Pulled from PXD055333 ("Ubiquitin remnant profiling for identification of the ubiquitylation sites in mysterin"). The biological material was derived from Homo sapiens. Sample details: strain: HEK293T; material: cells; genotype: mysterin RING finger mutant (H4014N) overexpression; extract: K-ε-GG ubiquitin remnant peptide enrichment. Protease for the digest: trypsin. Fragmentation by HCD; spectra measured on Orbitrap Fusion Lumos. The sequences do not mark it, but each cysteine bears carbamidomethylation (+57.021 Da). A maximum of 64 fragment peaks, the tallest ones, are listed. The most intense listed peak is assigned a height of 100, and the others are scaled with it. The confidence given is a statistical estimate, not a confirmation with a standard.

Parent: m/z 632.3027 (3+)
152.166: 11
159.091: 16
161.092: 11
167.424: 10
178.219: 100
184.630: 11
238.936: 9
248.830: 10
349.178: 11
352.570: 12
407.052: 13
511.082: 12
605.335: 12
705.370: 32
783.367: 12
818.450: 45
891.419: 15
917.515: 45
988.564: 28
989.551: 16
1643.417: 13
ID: STCDSENLAVINK[GG]SSR, 90%
Modifications: a diglycine remnant of ubiquitin on K13
Theoretical neutral mass: 1893.8851 Da
Mass error: +0.6 ppm
Explained intensity: 39%
Bonds covered: 5 of 15
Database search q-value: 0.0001
Protein: Transcriptional repressor NF-X1 (NFX1, Q12986)
Organism: Homo sapiens
Precursor neutral mass: 1893.886 Da
Order not fixed by the main ion series: S1-L8, N12-K13, S14-R16
Assignments: 161.092: a2; 349.178: y3; 705.370: y5; 818.450: y6; 917.515: y7; 988.564: y8